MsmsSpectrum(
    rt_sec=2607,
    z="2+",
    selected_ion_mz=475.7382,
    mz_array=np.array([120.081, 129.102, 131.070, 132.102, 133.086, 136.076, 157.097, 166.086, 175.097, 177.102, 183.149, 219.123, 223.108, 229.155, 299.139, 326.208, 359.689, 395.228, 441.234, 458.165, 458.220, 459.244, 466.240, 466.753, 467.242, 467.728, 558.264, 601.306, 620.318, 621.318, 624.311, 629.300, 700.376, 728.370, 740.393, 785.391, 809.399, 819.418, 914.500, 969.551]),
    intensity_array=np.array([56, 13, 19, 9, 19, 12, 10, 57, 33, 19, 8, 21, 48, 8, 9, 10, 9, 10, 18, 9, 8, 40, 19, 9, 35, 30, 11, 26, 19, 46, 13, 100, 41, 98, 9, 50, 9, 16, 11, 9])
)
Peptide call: RQDSAAVGF (firm)
Molecular formula: C40H63N13O14
Backbone bonds with an ion: 4 of 8
From protein: Src substrate cortactin (CTTN, Q14247)
Residues whose order the peaks leave open: R1-A5
Annotated peaks: 120.081 -> imm. F; 129.102 -> internal VG-CO; 157.097 -> internal VG; 166.086 -> y1; 223.108 -> y2; 558.264 -> b5; 601.306 -> a6; 629.300 -> b6; 700.376 -> a7; 728.370 -> b7; 785.391 -> b8

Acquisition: Source organism: Homo sapiens. Conditions of this sample: material: primary tumor tissue (colon); clinical group: mucinous adenocarcinoma; extract: HLA class I peptides (W6/32 immunoprecipitation). Sample preparation did not include digestion with a protease. Mass spectrometer: Orbitrap Ascend.